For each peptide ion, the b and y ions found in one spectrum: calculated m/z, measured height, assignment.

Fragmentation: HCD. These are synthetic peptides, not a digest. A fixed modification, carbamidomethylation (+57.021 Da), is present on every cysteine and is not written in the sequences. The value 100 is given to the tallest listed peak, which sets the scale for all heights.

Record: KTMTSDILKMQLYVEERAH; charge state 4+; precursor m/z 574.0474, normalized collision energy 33
```text
mz:156.077 | RelativeIntensity:33 | id:y1
mz:192.111 | RelativeIntensity:2 | id:y3^2
mz:227.114 | RelativeIntensity:4 | id:y2
mz:230.150 | RelativeIntensity:4 | id:b2
mz:256.632 | RelativeIntensity:12 | id:y4^2
mz:321.154 | RelativeIntensity:10 | id:y5^2
mz:361.190 | RelativeIntensity:3 | id:b3
mz:370.688 | RelativeIntensity:18 | id:y6^2
mz:383.215 | RelativeIntensity:12 | id:y3
mz:452.220 | RelativeIntensity:10 | id:y7^2
mz:462.238 | RelativeIntensity:2 | id:b4
mz:468.575 | RelativeIntensity:4 | id:y11^3
mz:506.270 | RelativeIntensity:2 | id:y12^3
mz:508.762 | RelativeIntensity:6 | id:y8^2
mz:509.784 | RelativeIntensity:1 | id:b9^2
mz:512.258 | RelativeIntensity:39 | id:y4
mz:543.964 | RelativeIntensity:3 | id:y13^3
mz:549.270 | RelativeIntensity:3 | id:b5
mz:572.791 | RelativeIntensity:4 | id:y9^2
mz:575.304 | RelativeIntensity:9 | id:b10^2
mz:611.317 | RelativeIntensity:2 | id:y15^3
mz:638.311 | RelativeIntensity:11 | id:y10^2
mz:639.333 | RelativeIntensity:21 | id:b11^2
mz:641.300 | RelativeIntensity:100 | id:y5
mz:645.000 | RelativeIntensity:3 | id:y16^3
mz:664.297 | RelativeIntensity:25 | id:b6
mz:688.680 | RelativeIntensity:3 | id:y17^3
mz:689.692 | RelativeIntensity:3 | id:b17^3
mz:695.875 | RelativeIntensity:17 | id:b12^2
mz:702.359 | RelativeIntensity:22 | id:y11^2
mz:713.371 | RelativeIntensity:2 | id:b18^3
mz:722.362 | RelativeIntensity:4 | id:y18^3
mz:740.369 | RelativeIntensity:67 | id:y6
mz:758.901 | RelativeIntensity:9 | id:y12^2
mz:777.381 | RelativeIntensity:19 | id:b7
mz:815.443 | RelativeIntensity:2 | id:y13^2
mz:872.956 | RelativeIntensity:3 | id:y14^2
mz:890.465 | RelativeIntensity:17 | id:b8
mz:891.462 | RelativeIntensity:8 | id:b15^2
mz:903.432 | RelativeIntensity:27 | id:y7
mz:916.472 | RelativeIntensity:8 | id:y15^2
mz:966.996 | RelativeIntensity:12 | id:y16^2
mz:1016.516 | RelativeIntensity:10 | id:y8
mz:1018.560 | RelativeIntensity:3 | id:b9
mz:1144.575 | RelativeIntensity:4 | id:y9
mz:1275.615 | RelativeIntensity:4 | id:y10
```

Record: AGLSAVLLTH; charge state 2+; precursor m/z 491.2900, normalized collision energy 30
```text
mz:129.066 | RelativeIntensity:8 | id:b2
mz:156.077 | RelativeIntensity:47 | id:y1
mz:242.150 | RelativeIntensity:25 | id:b3
mz:257.124 | RelativeIntensity:64 | id:y2
mz:329.182 | RelativeIntensity:17 | id:b4
mz:370.208 | RelativeIntensity:30 | id:y3
mz:400.219 | RelativeIntensity:8 | id:b5
mz:483.293 | RelativeIntensity:42 | id:y4
mz:582.361 | RelativeIntensity:46 | id:y5
mz:653.398 | RelativeIntensity:47 | id:y6
mz:740.430 | RelativeIntensity:100 | id:y7
mz:910.536 | RelativeIntensity:9 | id:y9
```

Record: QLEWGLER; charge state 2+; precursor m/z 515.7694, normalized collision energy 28
```text
mz:175.119 | RelativeIntensity:11 | id:y1
mz:242.150 | RelativeIntensity:14 | id:b2
mz:304.162 | RelativeIntensity:19 | id:y2
mz:330.677 | RelativeIntensity:10 | id:y5^2
mz:371.193 | RelativeIntensity:8 | id:b3
mz:395.198 | RelativeIntensity:2 | id:y6^2
mz:417.246 | RelativeIntensity:11 | id:y3
mz:474.267 | RelativeIntensity:100 | id:y4
mz:660.346 | RelativeIntensity:71 | id:y5
mz:789.389 | RelativeIntensity:67 | id:y6
mz:902.473 | RelativeIntensity:7 | id:y7
```

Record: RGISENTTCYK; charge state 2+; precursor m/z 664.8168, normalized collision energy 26
```text
mz:147.113 | RelativeIntensity:49 | id:y1
mz:310.176 | RelativeIntensity:65 | id:y2
mz:470.207 | RelativeIntensity:32 | id:y3
mz:543.289 | RelativeIntensity:16 | id:b5
mz:571.254 | RelativeIntensity:7 | id:y4
mz:657.331 | RelativeIntensity:18 | id:b6
mz:672.302 | RelativeIntensity:6 | id:y5
mz:758.379 | RelativeIntensity:22 | id:b7
mz:786.345 | RelativeIntensity:21 | id:y6
mz:859.427 | RelativeIntensity:46 | id:b8
mz:1019.457 | RelativeIntensity:100 | id:b9
mz:1172.525 | RelativeIntensity:16 | id:y10
mz:1182.521 | RelativeIntensity:75 | id:b10
```

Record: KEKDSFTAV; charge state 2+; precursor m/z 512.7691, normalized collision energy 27
```text
mz:118.086 | RelativeIntensity:32 | id:y1
mz:189.123 | RelativeIntensity:74 | id:y2
mz:258.145 | RelativeIntensity:4 | id:b2
mz:290.171 | RelativeIntensity:13 | id:y3
mz:368.187 | RelativeIntensity:3 | id:b6^2
mz:386.240 | RelativeIntensity:6 | id:b3
mz:418.711 | RelativeIntensity:25 | id:b7^2
mz:454.230 | RelativeIntensity:100 | id:b8^2
mz:501.267 | RelativeIntensity:9 | id:b4
mz:524.271 | RelativeIntensity:2 | id:y5
mz:588.299 | RelativeIntensity:6 | id:b5
mz:735.367 | RelativeIntensity:24 | id:b6
mz:767.393 | RelativeIntensity:10 | id:y7
mz:836.415 | RelativeIntensity:48 | id:b7
mz:896.436 | RelativeIntensity:17 | id:y8
mz:907.452 | RelativeIntensity:32 | id:b8
```

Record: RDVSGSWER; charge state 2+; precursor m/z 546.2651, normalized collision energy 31
```text
mz:175.119 | RelativeIntensity:100 | id:y1
mz:272.135 | RelativeIntensity:23 | id:b2
mz:304.162 | RelativeIntensity:2 | id:y2
mz:371.204 | RelativeIntensity:5 | id:b3
mz:394.688 | RelativeIntensity:3 | id:b7^2
mz:458.236 | RelativeIntensity:5 | id:b4
mz:490.241 | RelativeIntensity:3 | id:y3
mz:515.257 | RelativeIntensity:8 | id:b5
mz:577.273 | RelativeIntensity:2 | id:y4
mz:602.289 | RelativeIntensity:31 | id:b6
mz:634.294 | RelativeIntensity:8 | id:y5
mz:721.326 | RelativeIntensity:19 | id:y6
mz:788.369 | RelativeIntensity:37 | id:b7
mz:820.395 | RelativeIntensity:37 | id:y7
mz:917.411 | RelativeIntensity:65 | id:b8
mz:935.422 | RelativeIntensity:39 | id:y8
```

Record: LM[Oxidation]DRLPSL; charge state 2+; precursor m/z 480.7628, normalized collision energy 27
```text
mz:132.102 | RelativeIntensity:24 | id:y1
mz:219.134 | RelativeIntensity:5 | id:y2
mz:261.127 | RelativeIntensity:14 | id:b2
mz:316.187 | RelativeIntensity:54 | id:y3
mz:323.173 | RelativeIntensity:16 | id:b5^2
mz:371.699 | RelativeIntensity:26 | id:b6^2
mz:376.154 | RelativeIntensity:3 | id:b3
mz:415.215 | RelativeIntensity:52 | id:b7^2
mz:424.221 | RelativeIntensity:12 | id:y7^2
mz:429.271 | RelativeIntensity:3 | id:y4
mz:532.255 | RelativeIntensity:18 | id:b4
mz:585.372 | RelativeIntensity:8 | id:y5
mz:645.339 | RelativeIntensity:100 | id:b5
mz:700.399 | RelativeIntensity:98 | id:y6
mz:829.424 | RelativeIntensity:43 | id:b7
mz:847.434 | RelativeIntensity:64 | id:y7
```

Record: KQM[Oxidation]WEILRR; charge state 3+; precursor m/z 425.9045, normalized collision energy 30
```text
mz:175.119 | RelativeIntensity:42 | id:y1
mz:257.161 | RelativeIntensity:6 | id:b2
mz:279.198 | RelativeIntensity:53 | id:y4^2
mz:331.220 | RelativeIntensity:6 | id:y2
mz:343.719 | RelativeIntensity:8 | id:y5^2
mz:404.196 | RelativeIntensity:3 | id:b3
mz:436.759 | RelativeIntensity:36 | id:y6^2
mz:444.304 | RelativeIntensity:8 | id:y3
mz:510.276 | RelativeIntensity:61 | id:y7^2
mz:551.297 | RelativeIntensity:6 | id:b8^2
mz:557.388 | RelativeIntensity:6 | id:y4
mz:574.306 | RelativeIntensity:100 | id:y8^2
mz:590.276 | RelativeIntensity:3 | id:b4
mz:719.318 | RelativeIntensity:6 | id:b5
```

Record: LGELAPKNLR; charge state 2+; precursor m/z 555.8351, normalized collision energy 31
```text
mz:171.113 | RelativeIntensity:10 | id:b2
mz:175.119 | RelativeIntensity:9 | id:y1
mz:288.203 | RelativeIntensity:2 | id:y2
mz:300.155 | RelativeIntensity:46 | id:b3
mz:314.200 | RelativeIntensity:8 | id:y5^2
mz:349.719 | RelativeIntensity:10 | id:y6^2
mz:402.246 | RelativeIntensity:3 | id:y3
mz:406.261 | RelativeIntensity:20 | id:y7^2
mz:413.239 | RelativeIntensity:11 | id:b4
mz:470.782 | RelativeIntensity:17 | id:y8^2
mz:484.277 | RelativeIntensity:9 | id:b5
mz:499.293 | RelativeIntensity:43 | id:y9^2
mz:530.341 | RelativeIntensity:3 | id:y4
mz:627.394 | RelativeIntensity:100 | id:y5
mz:698.431 | RelativeIntensity:49 | id:y6
mz:811.515 | RelativeIntensity:15 | id:y7
mz:940.557 | RelativeIntensity:4 | id:y8
mz:997.579 | RelativeIntensity:7 | id:y9
```

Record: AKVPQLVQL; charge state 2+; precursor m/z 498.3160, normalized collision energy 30
```text
mz:132.102 | RelativeIntensity:57 | id:y1
mz:200.139 | RelativeIntensity:85 | id:b2
mz:260.160 | RelativeIntensity:74 | id:y2
mz:262.663 | RelativeIntensity:12 | id:b5^2
mz:299.208 | RelativeIntensity:64 | id:b3
mz:319.205 | RelativeIntensity:21 | id:b6^2
mz:359.229 | RelativeIntensity:14 | id:y3
mz:368.739 | RelativeIntensity:19 | id:b7^2
mz:396.261 | RelativeIntensity:5 | id:b4
mz:432.769 | RelativeIntensity:14 | id:b8^2
mz:472.313 | RelativeIntensity:4 | id:y4
mz:524.319 | RelativeIntensity:36 | id:b5
mz:600.372 | RelativeIntensity:3 | id:y5
mz:637.403 | RelativeIntensity:100 | id:b6
mz:697.424 | RelativeIntensity:38 | id:y6
mz:736.472 | RelativeIntensity:79 | id:b7
mz:796.493 | RelativeIntensity:14 | id:y7
mz:864.530 | RelativeIntensity:27 | id:b8
```

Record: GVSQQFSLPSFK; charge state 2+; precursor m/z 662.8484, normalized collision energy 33
```text
mz:147.113 | RelativeIntensity:9 | id:y1
mz:157.097 | RelativeIntensity:16 | id:b2
mz:244.129 | RelativeIntensity:4 | id:b3
mz:294.181 | RelativeIntensity:18 | id:y2
mz:372.188 | RelativeIntensity:2 | id:b4
mz:381.213 | RelativeIntensity:11 | id:y3
mz:413.229 | RelativeIntensity:1 | id:y7^2
mz:478.266 | RelativeIntensity:100 | id:y4
mz:500.246 | RelativeIntensity:2 | id:b5
mz:591.350 | RelativeIntensity:11 | id:y5
mz:647.315 | RelativeIntensity:2 | id:b6
mz:678.382 | RelativeIntensity:19 | id:y6
mz:825.451 | RelativeIntensity:24 | id:y7
mz:953.509 | RelativeIntensity:12 | id:y8
mz:1081.568 | RelativeIntensity:1 | id:y9
mz:1168.600 | RelativeIntensity:6 | id:y10
```